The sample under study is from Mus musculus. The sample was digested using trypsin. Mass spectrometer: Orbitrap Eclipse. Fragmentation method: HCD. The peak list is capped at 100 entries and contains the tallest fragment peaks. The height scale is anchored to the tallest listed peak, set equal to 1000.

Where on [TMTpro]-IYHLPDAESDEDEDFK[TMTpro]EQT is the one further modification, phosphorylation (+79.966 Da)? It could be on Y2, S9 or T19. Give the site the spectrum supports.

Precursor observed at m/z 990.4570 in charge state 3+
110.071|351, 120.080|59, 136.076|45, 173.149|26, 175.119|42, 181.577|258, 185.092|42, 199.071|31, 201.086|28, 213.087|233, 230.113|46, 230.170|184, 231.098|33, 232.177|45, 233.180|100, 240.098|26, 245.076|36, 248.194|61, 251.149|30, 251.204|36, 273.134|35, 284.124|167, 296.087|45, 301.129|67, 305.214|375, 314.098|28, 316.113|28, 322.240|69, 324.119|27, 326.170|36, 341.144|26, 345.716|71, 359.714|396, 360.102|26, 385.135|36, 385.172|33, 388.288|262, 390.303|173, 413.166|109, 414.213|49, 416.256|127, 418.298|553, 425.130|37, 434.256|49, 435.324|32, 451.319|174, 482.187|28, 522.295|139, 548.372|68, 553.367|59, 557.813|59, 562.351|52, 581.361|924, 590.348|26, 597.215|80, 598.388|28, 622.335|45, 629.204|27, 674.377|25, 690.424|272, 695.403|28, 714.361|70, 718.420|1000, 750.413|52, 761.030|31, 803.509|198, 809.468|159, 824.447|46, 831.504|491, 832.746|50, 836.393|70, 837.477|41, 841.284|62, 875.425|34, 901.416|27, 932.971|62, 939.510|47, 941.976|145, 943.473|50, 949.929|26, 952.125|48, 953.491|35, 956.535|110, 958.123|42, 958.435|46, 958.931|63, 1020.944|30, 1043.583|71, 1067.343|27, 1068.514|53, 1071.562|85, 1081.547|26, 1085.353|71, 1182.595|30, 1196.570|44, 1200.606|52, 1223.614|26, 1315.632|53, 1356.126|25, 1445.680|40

b2 at 581.361, b3 at 718.420 and b4 at 831.504 will fit S9 but will not fit Y2. S9 accounts for y4 at 809.468, y5 at 956.535 and y6 at 1071.562, which T19 cannot do. The position is S9, as in [TMTpro]-IYHLPDAES[Phospho]DEDEDFK[TMTpro]EQT.

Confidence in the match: secure
What each peak is: 809.47: y4, 956.54: y5, 1071.56: y6, 1200.61: y7, 1315.63: y8, 418.30: b1, 581.36: b2, 718.42: b3, 359.71: b3^2, 831.50: b4, 416.26: b4^2, 1043.58: b6, 522.30: b6^2, 557.81: b7^2, 622.34: b8^2, 230.11: y2-18, 231.10: y2-17, 939.51: y5-17, 1182.60: y7-18, 1020.94: y15-98^2, 714.36: b10-98^2, 836.39: b12-98^2, 958.44: b14-98^2, 390.30: a1, 553.37: a2, 690.42: a3, 803.51: a4, 185.09: internal PD-28, 201.09: internal AE, 213.09: internal PD, 245.08: internal DE, 251.15: internal HL, 273.13: internal YH-28, 284.12: internal PDA, 301.13: internal YH, 316.11: internal DAE, 326.17: internal LPD, 360.10: internal DED, 413.17: internal PDAE, 414.21: internal YHL, 562.35: internal K[TMTpro]E, 695.40: internal DFK[TMTpro], 824.45: internal EDFK[TMTpro], 837.48: internal FK[TMTpro]EQ, 110.07: Imm-H, 120.08: Imm-F, 136.08: Imm-Y, 305.21: tag ion, 958.93: b14-98^2 iso1